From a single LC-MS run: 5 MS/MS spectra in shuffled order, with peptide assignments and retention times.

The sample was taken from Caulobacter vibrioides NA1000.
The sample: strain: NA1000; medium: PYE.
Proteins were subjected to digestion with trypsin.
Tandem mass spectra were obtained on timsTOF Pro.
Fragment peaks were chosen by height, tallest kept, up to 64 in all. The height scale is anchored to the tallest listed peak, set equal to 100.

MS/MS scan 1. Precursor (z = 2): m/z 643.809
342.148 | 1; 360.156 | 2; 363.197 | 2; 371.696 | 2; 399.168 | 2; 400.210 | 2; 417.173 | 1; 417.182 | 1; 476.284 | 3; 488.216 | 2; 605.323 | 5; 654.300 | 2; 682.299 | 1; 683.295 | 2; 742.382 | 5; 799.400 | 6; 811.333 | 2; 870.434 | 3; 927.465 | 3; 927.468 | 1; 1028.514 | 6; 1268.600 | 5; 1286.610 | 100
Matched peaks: y3 at 363.197, y4 at 476.284, y5 at 605.323, y6 at 742.382, y6++ at 371.696, y7 at 799.400, y7++ at 400.210, y8 at 870.434, y9 at 927.465, y10 at 1028.514, b3 at 360.156, b4 at 417.173, b5 at 488.216, b7 at 682.299, b8 at 811.333, b3-H2O at 342.148, b4-H2O at 399.168, a7 at 654.300, precursor at 1286.610
Rank 1: [Gln->pyro-Glu]-QFTGAGHELTSR (99%)
Recorded at 24.7 min

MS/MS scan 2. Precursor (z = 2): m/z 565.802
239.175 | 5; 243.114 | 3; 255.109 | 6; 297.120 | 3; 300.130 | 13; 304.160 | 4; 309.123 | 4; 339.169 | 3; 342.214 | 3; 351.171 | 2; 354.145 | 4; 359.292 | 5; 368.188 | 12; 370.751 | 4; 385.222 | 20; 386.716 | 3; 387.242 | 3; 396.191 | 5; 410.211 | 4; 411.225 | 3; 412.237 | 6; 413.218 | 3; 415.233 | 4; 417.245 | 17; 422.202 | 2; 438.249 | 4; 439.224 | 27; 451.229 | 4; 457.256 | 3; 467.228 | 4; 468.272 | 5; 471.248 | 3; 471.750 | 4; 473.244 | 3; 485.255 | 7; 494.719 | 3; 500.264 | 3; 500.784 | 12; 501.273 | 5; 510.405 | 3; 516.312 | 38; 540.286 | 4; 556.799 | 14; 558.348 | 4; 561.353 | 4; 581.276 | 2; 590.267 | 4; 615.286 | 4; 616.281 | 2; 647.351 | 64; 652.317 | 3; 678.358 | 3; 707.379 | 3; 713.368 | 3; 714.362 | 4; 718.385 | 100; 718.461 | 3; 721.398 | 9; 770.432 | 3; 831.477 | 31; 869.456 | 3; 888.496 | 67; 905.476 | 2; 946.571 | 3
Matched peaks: y2 at 304.160, y3 at 417.245, y4 at 516.312, y5 at 647.351, y6 at 718.385, y7 at 831.477, y8 at 888.496, b4 at 300.130, b5 at 413.218, b7 at 615.286, b8 at 714.362, y9-NH3++ at 500.264, b5-NH3 at 396.191, b6-NH3 at 467.228, precursor-H2O++ at 556.799, int. MVLE at 473.244
Rank 1: GGQGLAMVLER (99%)
Recorded at 33.7 min

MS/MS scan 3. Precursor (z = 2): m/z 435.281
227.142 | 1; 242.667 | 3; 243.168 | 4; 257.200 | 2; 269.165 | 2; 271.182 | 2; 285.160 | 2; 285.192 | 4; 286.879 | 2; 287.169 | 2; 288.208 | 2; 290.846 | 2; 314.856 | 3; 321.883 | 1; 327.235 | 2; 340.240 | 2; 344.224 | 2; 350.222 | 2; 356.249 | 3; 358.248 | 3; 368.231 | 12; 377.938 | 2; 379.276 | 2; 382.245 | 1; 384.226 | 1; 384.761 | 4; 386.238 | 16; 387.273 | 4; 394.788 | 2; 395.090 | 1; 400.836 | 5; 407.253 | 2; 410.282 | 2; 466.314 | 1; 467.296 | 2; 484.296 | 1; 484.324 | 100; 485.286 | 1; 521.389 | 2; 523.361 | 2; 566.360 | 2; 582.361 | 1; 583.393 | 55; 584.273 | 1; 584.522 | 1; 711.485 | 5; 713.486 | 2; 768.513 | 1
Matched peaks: y2 at 288.208, y3 at 387.273, y4 at 484.324, y4++ at 242.667, y5 at 583.393, y6 at 711.485, y6++ at 356.249, y7 at 768.513, y7++ at 384.761, b3 at 287.169, b4 at 386.238, b6 at 582.361, y4-H2O at 466.314, y4-NH3 at 467.296, y5-NH3 at 566.360, b3-H2O at 269.165, b4-H2O at 368.231, a4 at 358.248, int. GKV at 285.192, int. GKVP at 382.245
Rank 1: TGKVPVIR (99%)
Recorded at 14.1 min

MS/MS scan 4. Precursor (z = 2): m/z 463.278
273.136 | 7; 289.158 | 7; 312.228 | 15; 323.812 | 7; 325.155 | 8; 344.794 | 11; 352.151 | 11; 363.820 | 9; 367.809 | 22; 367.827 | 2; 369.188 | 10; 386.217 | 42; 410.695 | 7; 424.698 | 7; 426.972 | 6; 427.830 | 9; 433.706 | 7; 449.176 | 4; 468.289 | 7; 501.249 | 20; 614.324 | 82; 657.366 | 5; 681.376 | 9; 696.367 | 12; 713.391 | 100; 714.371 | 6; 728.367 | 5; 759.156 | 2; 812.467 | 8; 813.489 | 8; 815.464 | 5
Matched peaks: y2 at 289.158, y3 at 386.217, y4 at 501.249, y5 at 614.324, y6 at 713.391, y7 at 812.467, b3 at 312.228, y3-NH3 at 369.188, y6-NH3 at 696.367
Rank 1: LVVIDPNR (99%)
Recorded at 24.6 min

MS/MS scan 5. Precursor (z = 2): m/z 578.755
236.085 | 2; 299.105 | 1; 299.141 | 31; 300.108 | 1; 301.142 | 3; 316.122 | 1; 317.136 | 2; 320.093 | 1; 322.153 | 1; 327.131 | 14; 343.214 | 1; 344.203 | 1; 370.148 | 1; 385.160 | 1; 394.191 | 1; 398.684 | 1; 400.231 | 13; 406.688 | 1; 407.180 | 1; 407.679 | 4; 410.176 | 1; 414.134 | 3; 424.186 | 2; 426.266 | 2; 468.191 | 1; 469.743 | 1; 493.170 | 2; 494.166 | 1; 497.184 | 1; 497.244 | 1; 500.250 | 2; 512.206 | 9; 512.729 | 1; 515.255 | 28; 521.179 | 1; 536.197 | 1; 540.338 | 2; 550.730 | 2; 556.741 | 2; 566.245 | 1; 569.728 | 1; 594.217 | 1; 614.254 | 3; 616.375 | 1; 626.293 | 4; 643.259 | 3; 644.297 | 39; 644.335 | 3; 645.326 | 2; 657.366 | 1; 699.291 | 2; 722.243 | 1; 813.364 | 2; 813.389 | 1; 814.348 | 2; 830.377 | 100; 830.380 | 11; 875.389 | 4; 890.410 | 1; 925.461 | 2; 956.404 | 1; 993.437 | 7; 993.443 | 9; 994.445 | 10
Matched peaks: y3 at 343.214, y4 at 400.231, y5 at 515.255, y6 at 644.297, y7 at 830.380, y8 at 993.443, b2 at 327.131, y5-H2O at 497.244, y6-H2O at 626.293, y7-NH3 at 813.364, y7-H2O++ at 406.688, y7-NH3++ at 407.180, a2 at 299.141, int. YWED at 594.217, y8 13C at 994.445
Rank 1: YYWEDGAPR (99%)
Recorded at 24.6 min